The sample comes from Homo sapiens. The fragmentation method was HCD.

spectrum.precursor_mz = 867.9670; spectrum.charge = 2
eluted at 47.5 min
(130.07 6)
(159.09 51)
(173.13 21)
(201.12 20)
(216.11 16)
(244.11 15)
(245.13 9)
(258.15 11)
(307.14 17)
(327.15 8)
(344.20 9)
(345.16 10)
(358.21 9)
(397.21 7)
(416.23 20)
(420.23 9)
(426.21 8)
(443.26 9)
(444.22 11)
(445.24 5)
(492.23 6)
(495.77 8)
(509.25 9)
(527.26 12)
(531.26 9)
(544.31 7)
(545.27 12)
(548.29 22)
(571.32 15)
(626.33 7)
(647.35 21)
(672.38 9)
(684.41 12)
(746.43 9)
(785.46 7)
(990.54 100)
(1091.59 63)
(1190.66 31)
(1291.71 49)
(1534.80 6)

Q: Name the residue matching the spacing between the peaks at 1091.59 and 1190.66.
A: For a gap of 99.07, the match is valine (V), with residue mass 99.07.

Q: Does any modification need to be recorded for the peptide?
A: Yes, list carbamidomethylation on C14.

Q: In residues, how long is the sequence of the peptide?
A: A total of 15 residues.

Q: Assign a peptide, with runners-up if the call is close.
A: SLGWTVTPFVVQIC(+57.02)K 0.99

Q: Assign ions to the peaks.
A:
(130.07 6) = ?
(159.09 51) = Imm-W
(173.13 21) = a2
(201.12 20) = b2
(216.11 16) = GW-CO internal
(244.11 15) = GW internal
(245.13 9) = PF internal
(258.15 11) = b3
(307.14 17) = y2
(327.15 8) = GWT-H2O internal
(344.20 9) = PFV internal
(345.16 10) = GWT internal
(358.21 9) = ?
(397.21 7) = ?
(416.23 20) = a4
(420.23 9) = y3
(426.21 8) = b4-H2O
(443.26 9) = PFVV internal
(444.22 11) = b4
(445.24 5) = VTPF internal
(492.23 6) = ?
(495.77 8) = y8²⁺
(509.25 9) = ?
(527.26 12) = b5-H2O
(531.26 9) = y4-NH3
(544.31 7) = ?
(545.27 12) = b5
(548.29 22) = y4
(571.32 15) = PFVVQ internal
(626.33 7) = b6-H2O
(647.35 21) = y5
(672.38 9) = ?
(684.41 12) = PFVVQI internal
(746.43 9) = y6
(785.46 7) = ?
(990.54 100) = y8
(1091.59 63) = y9
(1190.66 31) = y10
(1291.71 49) = y11
(1534.80 6) = y13

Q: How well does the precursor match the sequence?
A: The deviation from the calculated m/z of 867.9660 is +1.1 ppm.

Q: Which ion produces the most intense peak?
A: m/z 990.54 represents y8, namely the last 8 residues (PFVVQICK), charge 1+.

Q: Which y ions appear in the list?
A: y2, y3, y4, y5, y6, y8, y9, y10, y11 and y13.